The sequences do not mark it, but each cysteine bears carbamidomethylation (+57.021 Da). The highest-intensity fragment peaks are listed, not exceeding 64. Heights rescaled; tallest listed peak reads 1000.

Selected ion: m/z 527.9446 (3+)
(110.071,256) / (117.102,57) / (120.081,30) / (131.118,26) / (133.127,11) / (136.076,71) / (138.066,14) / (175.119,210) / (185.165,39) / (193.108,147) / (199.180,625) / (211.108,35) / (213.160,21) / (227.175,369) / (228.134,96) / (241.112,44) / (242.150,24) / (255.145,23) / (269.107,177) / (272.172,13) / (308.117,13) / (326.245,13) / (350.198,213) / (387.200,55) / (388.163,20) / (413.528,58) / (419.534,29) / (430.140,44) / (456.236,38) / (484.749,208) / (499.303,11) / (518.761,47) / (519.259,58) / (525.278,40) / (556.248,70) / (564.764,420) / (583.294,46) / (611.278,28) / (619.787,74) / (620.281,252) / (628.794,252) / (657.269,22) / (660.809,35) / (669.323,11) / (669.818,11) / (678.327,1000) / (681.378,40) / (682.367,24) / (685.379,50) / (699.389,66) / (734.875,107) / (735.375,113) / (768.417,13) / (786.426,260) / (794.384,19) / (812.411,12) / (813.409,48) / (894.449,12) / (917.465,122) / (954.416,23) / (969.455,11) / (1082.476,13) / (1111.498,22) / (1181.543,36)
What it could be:
#1 IIVQCGPDVGRPDR: almost certain, 99%
Chemical formula: C66H112N22O21S
Bonds covered: 9 of 13
Source protein: Transgelin (TAGLN, Q01995)
Neutral mass: 1580.812 Da
Order taken from the database: P7-D8, V9-R11, P12-D13
Peak annotations:
(110.071,256) [?] / (117.102,57) [?] / (120.081,30) [?] / (131.118,26) [?] / (133.127,11) [?] / (136.076,71) [?] / (138.066,14) [?] / (175.119,210) [y1] / (185.165,39) [int IV-28] / (193.108,147) [?] / (199.180,625) [a2] / (211.108,35) [?] / (213.160,21) [int IV] / (227.175,369) [b2] / (228.134,96) [int VQ] / (241.112,44) [?] / (242.150,24) [?] / (255.145,23) [?] / (269.107,177) [?] / (272.172,13) [?] / (308.117,13) [?] / (326.245,13) [b3] / (350.198,213) [y6(2+)] / (387.200,55) [y3] / (388.163,20) [int VQC] / (413.528,58) [?] / (419.534,29) [y11(3+)] / (430.140,44) [int CGPD] / (456.236,38) [y8(2+)] / (484.749,208) [y9(2+)] / (499.303,11) [?] / (518.761,47) [?] / (519.259,58) [?] / (525.278,40) [int PDVGR] / (556.248,70) [y10-17(2+)] / (564.764,420) [y10(2+)] / (583.294,46) [y5-17] / (611.278,28) [?] / (619.787,74) [y11-18(2+)] / (620.281,252) [y11-17(2+)] / (628.794,252) [y11(2+)] / (657.269,22) [?] / (660.809,35) [?] / (669.323,11) [y12-18(2+)] / (669.818,11) [y12-17(2+)] / (678.327,1000) [y12(2+)] / (681.378,40) [y6-18] / (682.367,24) [y6-17] / (685.379,50) [?] / (699.389,66) [y6] / (734.875,107) [y13(2+)] / (735.375,113) [y13(2+)+i] / (768.417,13) [?] / (786.426,260) [?] / (794.384,19) [?] / (812.411,12) [?] / (813.409,48) [?] / (894.449,12) [y8-17] / (917.465,122) [?] / (954.416,23) [?] / (969.455,11) [?] / (1082.476,13) [?] / (1111.498,22) [y10-17] / (1181.543,36) [?]

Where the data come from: The biological source of the sample is Homo sapiens. The sample: strain: HCA2-hTert; material: primary fibroblasts; genotype: ATG5 knockout; treatment: heavy SILAC labeling (13C6 Arg, 13C6 Lys); time: 4 days of labeling; medium: SILAC MEM with 15% dialyzed FBS; setting: confluent quiescent culture; fraction: 7. Fragmentation was done with HCD.